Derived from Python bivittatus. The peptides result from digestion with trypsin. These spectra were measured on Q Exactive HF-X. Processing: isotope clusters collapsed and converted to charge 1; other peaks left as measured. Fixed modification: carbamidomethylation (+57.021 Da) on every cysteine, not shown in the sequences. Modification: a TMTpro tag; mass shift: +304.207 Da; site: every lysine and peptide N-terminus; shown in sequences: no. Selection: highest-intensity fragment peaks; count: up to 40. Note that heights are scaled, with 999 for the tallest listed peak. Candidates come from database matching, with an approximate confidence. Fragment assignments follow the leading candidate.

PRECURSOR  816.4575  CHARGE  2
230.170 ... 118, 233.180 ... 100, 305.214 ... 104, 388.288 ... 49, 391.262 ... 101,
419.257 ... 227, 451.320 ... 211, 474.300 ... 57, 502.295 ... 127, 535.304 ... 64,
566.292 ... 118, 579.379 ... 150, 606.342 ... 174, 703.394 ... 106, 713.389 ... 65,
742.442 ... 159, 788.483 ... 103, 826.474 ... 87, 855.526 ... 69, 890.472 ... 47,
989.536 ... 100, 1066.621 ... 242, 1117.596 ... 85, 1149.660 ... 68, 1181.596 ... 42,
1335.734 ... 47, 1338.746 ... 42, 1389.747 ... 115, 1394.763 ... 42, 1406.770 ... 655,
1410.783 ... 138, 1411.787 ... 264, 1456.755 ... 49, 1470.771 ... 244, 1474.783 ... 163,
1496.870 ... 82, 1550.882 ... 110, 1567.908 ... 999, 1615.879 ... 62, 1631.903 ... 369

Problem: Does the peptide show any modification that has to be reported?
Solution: Yes. Mods: oxidation on M2.

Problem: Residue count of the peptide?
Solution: Residues: 8.

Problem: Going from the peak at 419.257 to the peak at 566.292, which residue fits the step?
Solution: The residue mass of methionine (M) with oxidation is 147.035, which matches the gap of 147.035.

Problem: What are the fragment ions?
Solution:
y1 +K: 451.320
y2 +Q: 579.379
y3 +Y: 742.442
y4 +L: 855.526
y6 +PN: 1066.621
b1 +N: 419.257
b2 +M(ox): 566.292
b5 +PNL: 890.472
b7 +YQ: 1181.596
y7-CH4SO: 1149.660
b2-CH4SO: 502.295
b4-CH4SO: 713.389
b5-CH4SO: 826.474
b6-CH4SO: 989.536
b7-CH4SO: 1117.596
a1: 391.262
p: 1631.903
intact tag: 305.214

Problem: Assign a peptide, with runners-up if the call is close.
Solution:
1) NM(ox)PNLYQK 99%